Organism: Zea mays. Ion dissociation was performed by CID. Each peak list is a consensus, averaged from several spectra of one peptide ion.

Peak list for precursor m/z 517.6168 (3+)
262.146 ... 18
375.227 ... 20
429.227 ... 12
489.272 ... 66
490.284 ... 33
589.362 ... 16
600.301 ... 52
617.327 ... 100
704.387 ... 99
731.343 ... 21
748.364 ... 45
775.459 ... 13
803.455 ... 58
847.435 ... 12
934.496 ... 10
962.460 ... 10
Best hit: KFTIVDVMQNISR
Chance of being right: 0.99
Cleavages seen: 7 of 12
Fragment assignments: 262.146 -> y2 | 375.227 -> y3 | 429.227 -> internal TIVD | 489.272 -> y4 | 490.284 -> y4 M+1 | 589.362 -> b5 | 600.301 -> y5-17 | 617.327 -> y5 | 704.387 -> b6 | 731.343 -> y6-17 | 748.364 -> y6 | 775.459 -> a7 | 803.455 -> b7 | 847.435 -> y7 | 934.496 -> b8 | 962.460 -> y8